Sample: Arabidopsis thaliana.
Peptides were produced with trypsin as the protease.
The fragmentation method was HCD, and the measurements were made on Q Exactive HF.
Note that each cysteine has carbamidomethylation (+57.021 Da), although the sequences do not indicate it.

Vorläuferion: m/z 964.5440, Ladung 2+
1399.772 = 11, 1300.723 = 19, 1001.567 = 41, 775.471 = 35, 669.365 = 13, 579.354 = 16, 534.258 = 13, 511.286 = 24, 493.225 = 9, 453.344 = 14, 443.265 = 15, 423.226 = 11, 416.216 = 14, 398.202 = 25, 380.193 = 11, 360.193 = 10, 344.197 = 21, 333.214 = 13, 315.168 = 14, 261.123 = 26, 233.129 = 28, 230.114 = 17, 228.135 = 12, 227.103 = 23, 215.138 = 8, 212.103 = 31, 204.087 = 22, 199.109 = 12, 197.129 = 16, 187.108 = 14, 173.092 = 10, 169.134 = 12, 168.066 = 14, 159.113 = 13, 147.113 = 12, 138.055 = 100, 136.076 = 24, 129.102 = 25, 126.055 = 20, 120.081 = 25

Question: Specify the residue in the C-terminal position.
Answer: The residue is lysine (K).

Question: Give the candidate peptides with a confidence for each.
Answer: SVQTLVAVEPEPVFVSVK
Assignment confidence: 0.99

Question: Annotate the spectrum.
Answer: 120.081 [immonium F], 129.102 [y_1-H2O], 147.113 [y_1], 159.113 [a_2], 187.108 [b_2], 315.168 [b_3], 333.214 [y_3], 344.197 [int(PVF)], 398.202 [b_4-H2O], 416.216 [b_4], 423.226 [int(PEPV)], 443.265 [int(PVFV)], 511.286 [b_5-H2O], 579.354 [y_5], 669.365 [int(PEPVFV)], 775.471 [y_7], 1001.567 [y_9], 1300.723 [y_12], 1399.772 [y_13]

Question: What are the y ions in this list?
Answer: y1, y3, y5, y7, y9, y12 and y13.

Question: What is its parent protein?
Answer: Homoserine kinase (HSK, Q8L7R2), residues 38 to 55 (not unique: other genes encoding it, 2).

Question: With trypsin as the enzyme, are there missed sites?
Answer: Zero.

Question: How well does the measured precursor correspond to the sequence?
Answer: Calculation gives m/z 964.5406, hence an error of +3.5 ppm.